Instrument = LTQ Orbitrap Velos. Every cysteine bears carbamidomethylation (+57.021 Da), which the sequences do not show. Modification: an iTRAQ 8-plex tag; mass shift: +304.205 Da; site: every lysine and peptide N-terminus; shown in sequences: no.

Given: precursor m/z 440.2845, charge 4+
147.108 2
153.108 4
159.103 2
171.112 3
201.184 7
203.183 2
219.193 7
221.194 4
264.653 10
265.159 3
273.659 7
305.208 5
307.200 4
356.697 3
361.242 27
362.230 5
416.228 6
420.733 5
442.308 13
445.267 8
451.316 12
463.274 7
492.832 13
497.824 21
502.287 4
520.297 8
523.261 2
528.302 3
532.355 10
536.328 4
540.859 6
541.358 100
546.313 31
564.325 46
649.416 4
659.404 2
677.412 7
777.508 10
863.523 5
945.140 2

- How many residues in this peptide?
  8 amino acid residues.

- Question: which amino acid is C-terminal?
  Residue: lysine (K).

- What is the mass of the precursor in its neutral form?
  The neutral mass is 1757.109 Da, from (m/z − 1.00728) × 4.

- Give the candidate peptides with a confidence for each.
  GTTIPTKK
Confidence: 99%

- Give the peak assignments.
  {"y4²⁺": 541.358, "b3": 564.325, "b3-H2O": 546.313, "y4³⁺": 361.242, "y3²⁺": 492.832, "y2²⁺": 442.308, "y1": 451.316, "y4-H2O²⁺": 532.355, "b2-H2O": 445.267, "b4": 677.412, "b2": 463.274, "cleaved tag": 305.208, "b1": 362.230, "a3": 536.328, "a4": 649.416, "b4-H2O": 659.404}

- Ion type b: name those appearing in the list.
  b1, b2, b3 and b4.

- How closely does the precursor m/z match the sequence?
  The deviation from the calculated m/z of 440.2868 is -5.1 ppm.

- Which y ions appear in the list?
  y1, y2, y3 and y4.